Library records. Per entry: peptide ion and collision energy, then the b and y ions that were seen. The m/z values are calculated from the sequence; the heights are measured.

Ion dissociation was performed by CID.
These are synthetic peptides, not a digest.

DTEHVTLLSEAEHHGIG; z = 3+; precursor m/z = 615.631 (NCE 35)
[189.12,6] (y2)
[217.08,5] (b2)
[242.10,7] (b4^2)
[246.14,3] (y3)
[260.63,4] (y5^2)
[291.63,2] (b5^2)
[325.16,3] (y6^2)
[342.15,7] (b6^2)
[346.12,5] (b3)
[360.67,9] (y7^2)
[383.20,29] (y4)
[398.70,5] (b7^2)
[425.20,9] (y8^2)
[455.24,14] (b8^2)
[468.71,41] (y9^2)
[483.18,14] (b4)
[498.75,8] (b9^2)
[520.26,27] (y5)
[525.25,15] (y10^2)
[563.27,12] (b10^2)
[581.80,100] (y11^2)
[582.25,100] (b5)
[632.32,22] (y12^2)
[649.31,20] (y6)
[663.31,12] (b12^2)
[681.85,21] (y13^2)
[683.30,13] (b6)
[720.34,42] (y7)
[731.84,10] (b13^2)
[750.38,70] (y14^2)
[796.38,32] (b7)
[800.37,49] (b14^2)
[814.90,44] (y15^2)
[828.88,46] (b15^2)
[849.38,30] (y8)
[865.43,15] (y16^2)
[885.43,7] (b16^2)
[909.47,23] (b8)
[936.42,32] (y9)
[996.50,7] (b9)
[1049.50,5] (y10)
[1125.54,3] (b10)
[1162.59,1] (y11)
[1196.58,1] (b11)
[1263.63,3] (y12)
[1325.62,2] (b12)
[1362.70,1] (y13)
[1462.68,1] (b13)

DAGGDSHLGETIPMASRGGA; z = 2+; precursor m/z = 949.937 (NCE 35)
[301.11,1] (b4)
[360.20,1] (y4)
[416.14,1] (b5)
[447.23,5] (y5)
[470.19,1] (b10^2)
[503.17,1] (b6)
[518.27,4] (y6)
[545.27,1] (y11^2)
[577.26,1] (b12^2)
[630.32,1] (y13^2)
[640.23,10] (b7)
[649.31,3] (y7)
[691.31,1] (b14^2)
[698.85,4] (y14^2)
[742.37,17] (y15^2)
[746.36,100] (y8)
[753.32,21] (b8)
[770.34,1] (b16^2)
[799.88,1] (y16^2)
[810.34,5] (b9)
[828.39,3] (y17^2)
[848.39,6] (b17^2)
[856.90,12] (y18^2)
[859.45,13] (y9)
[876.90,3] (b18^2)
[892.42,22] (y19^2)
[905.41,8] (b19^2)
[939.38,6] (b10)
[960.49,15] (y10)
[1040.43,7] (b11)
[1089.54,6] (y11)
[1146.56,50] (y12)
[1153.51,30] (b12)
[1250.56,1] (b13)
[1259.64,19] (y13)
[1381.61,3] (b14)
[1396.70,3] (y14)
[1452.64,3] (b15)
[1483.73,1] (y15)
[1539.67,1] (b16)
[1598.76,1] (y16)
[1655.78,1] (y17)
[1695.78,1] (b17)
[1712.80,1] (y18)

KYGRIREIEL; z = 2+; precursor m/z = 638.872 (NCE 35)
[261.14,2] (y2)
[292.17,2] (b2)
[309.69,1] (b5^2)
[330.19,1] (y5^2)
[349.19,1] (b3)
[374.23,1] (y3)
[387.74,14] (b6^2)
[452.26,64] (b7^2)
[464.78,3] (y7^2)
[493.29,9] (y8^2)
[503.27,2] (y4)
[505.29,9] (b4)
[508.80,18] (b8^2)
[573.32,100] (b9^2)
[574.82,25] (y9^2)
[659.37,6] (y5)
[772.46,17] (y6)
[774.47,4] (b6)
[903.52,1] (b7)
[928.56,1] (y7)
[985.58,2] (y8)
[1016.60,11] (b8)
[1145.64,1] (b9)
[1148.64,5] (y9)

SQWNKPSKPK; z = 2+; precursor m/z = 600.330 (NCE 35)
[216.10,33] (b2)
[244.17,45] (y2)
[278.68,1] (y5^2)
[342.72,2] (y6^2)
[371.19,1] (b6^2)
[372.26,5] (y3)
[399.75,1] (y7^2)
[402.18,14] (b3)
[459.29,3] (y4)
[478.75,4] (b8^2)
[492.78,63] (y8^2)
[516.22,19] (b4)
[527.28,10] (b9^2)
[556.35,100] (y5)
[644.32,11] (b5)
[684.44,25] (y6)
[741.37,11] (b6)
[798.48,38] (y7)
[828.40,7] (b7)
[956.49,67] (b8)
[984.56,41] (y8)
[1053.55,1] (b9)

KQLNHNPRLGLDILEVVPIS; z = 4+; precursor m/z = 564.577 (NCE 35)
[207.79,1] (b5^3)
[219.13,1] (y2)
[245.80,1] (b6^3)
[257.16,1] (b2)
[278.15,1] (b7^3)
[311.18,1] (b5^2)
[316.19,36] (y3)
[330.19,1] (b8^3)
[368.20,1] (b6^2)
[370.24,1] (b3)
[386.89,1] (b10^3)
[415.26,1] (y4)
[424.58,1] (b11^3)
[462.92,1] (b12^3)
[484.29,1] (b4)
[500.62,3] (b13^3)
[514.32,1] (y5)
[551.32,13] (b9^2)
[579.83,1] (b10^2)
[581.33,12] (b15^3)
[591.34,1] (y16^3)
[614.35,100] (b16^3)
[621.35,1] (b5)
[629.35,1] (y17^3)
[636.37,1] (b11^2)
[643.37,2] (y6)
[679.72,20] (b18^3)
[693.88,2] (b12^2)
[709.74,1] (y19^3)
[712.43,1] (y13^2)
[717.42,98] (b19^3)
[750.43,8] (b13^2)
[756.45,1] (y7)
[760.96,1] (y14^2)
[806.97,3] (b14^2)
[817.98,1] (y15^2)
[832.44,1] (b7)
[869.53,1] (y8)
[871.49,17] (b15^2)
[886.51,1] (y16^2)
[921.02,36] (b16^2)
[943.53,1] (y17^2)
[970.56,11] (b17^2)
[984.56,1] (y9)
[1019.08,1] (b18^2)
[1101.63,1] (b9)
[1386.76,1] (b12)